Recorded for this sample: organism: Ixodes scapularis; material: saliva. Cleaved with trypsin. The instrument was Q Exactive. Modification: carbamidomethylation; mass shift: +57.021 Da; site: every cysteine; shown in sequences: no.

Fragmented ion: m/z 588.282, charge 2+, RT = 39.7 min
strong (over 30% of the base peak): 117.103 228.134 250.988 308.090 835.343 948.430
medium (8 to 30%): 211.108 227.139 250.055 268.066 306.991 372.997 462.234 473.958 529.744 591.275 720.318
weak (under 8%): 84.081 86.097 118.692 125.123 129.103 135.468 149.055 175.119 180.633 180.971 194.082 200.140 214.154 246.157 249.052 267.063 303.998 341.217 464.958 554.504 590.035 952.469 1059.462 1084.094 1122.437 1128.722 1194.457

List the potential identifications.
- VQLDEESEAR 99%

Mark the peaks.
ion	m/z
y1	175.119
y2	246.157
y4	462.234
y5	591.275
y6	720.318
y7	835.343
y8	948.430
b2	228.134
b3	341.217
y9-NH3	1059.462
y9-H2O^2	529.744
b2-NH3	211.108
a2	200.140
L/I immonium	86.097